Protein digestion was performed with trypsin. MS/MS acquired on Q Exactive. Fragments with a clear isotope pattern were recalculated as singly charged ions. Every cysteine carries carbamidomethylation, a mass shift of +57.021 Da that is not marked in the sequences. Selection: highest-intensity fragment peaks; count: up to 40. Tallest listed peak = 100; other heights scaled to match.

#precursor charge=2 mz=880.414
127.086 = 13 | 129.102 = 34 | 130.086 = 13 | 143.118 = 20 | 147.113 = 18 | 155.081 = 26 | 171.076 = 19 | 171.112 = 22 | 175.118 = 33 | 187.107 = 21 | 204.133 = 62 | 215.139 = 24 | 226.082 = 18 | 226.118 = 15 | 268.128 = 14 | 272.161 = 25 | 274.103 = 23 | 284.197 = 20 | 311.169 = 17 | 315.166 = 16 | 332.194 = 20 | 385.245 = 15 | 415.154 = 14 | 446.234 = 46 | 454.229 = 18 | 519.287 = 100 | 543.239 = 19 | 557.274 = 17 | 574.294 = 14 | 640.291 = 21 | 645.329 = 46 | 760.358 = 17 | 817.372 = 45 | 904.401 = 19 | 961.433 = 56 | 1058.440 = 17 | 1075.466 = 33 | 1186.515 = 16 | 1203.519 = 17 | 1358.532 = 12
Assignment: LGITGDQNGSGDAQNQGK, probability 99%
Formula: C69H114N24O30; Matched intensity: 69%; Backbone bonds with an ion: 15 of 17; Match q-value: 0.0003; Neutral mass: 1758.813 Da
Peaks accounted for: 129.102 y1-H2O; 130.086 y1-NH3; 143.118 a2; 147.113 y1; 171.112 b2; 187.107 y2-NH3; 204.133 y2; 215.139 int. IT; 272.161 int. GIT; 274.103 int. TGD; 284.197 b3; 315.166 y3-NH3; 332.194 y3; 385.245 b4; 415.154 int. GDQN; 446.234 y4; 557.274 y5-NH3; 574.294 y5; 645.329 y6; 760.358 y7; 817.372 y8; 904.401 y9; 961.433 y10; 1058.440 y11-NH3; 1075.466 y11; 1186.515 b13; 1203.519 y12; 1358.532 y14-NH3